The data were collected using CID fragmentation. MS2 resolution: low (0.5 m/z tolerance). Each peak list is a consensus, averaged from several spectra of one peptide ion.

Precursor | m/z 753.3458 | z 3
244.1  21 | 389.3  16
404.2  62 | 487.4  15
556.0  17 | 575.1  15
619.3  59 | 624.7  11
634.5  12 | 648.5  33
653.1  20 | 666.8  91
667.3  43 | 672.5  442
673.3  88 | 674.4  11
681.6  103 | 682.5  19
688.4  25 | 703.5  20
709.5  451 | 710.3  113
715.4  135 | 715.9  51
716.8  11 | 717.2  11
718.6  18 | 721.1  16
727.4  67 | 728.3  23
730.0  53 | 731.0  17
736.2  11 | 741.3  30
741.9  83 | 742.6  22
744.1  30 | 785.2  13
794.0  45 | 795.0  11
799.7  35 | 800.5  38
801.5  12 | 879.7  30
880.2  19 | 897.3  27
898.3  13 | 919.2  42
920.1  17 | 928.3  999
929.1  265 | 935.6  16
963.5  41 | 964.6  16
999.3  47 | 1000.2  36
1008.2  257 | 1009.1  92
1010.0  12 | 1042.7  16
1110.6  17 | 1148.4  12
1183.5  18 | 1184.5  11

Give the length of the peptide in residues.
19 residues.

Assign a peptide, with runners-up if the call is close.
DQC[+57.0215]PC[+57.0215]VHGGHFYKPGETIR (99%)

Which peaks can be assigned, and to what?
928.3 = y(16)++, 672.5 = y(6)+, 1008.2 = y(17)++, 715.4 = y(18)+++, 681.6 = y(12)++, 666.8 = y(17)-H2O+++ or y(17)-NH3+++, 404.2 = b(3)+, 619.3 = y(16)+++, 730.0 = b(12)++, 794.0 = b(13)++, 963.5 = y(8)+, 800.5 = y(7)+, 799.7 = y(14)++, 648.5 = b(11)++, 879.7 = y(15)++, 897.3 = b(7)+, 244.1 = b(2)+, 653.1 = y(11)++, 964.6 = y(8)+ 13C, 898.3 = b(7)+ 13C, 801.5 = y(7)+ 13C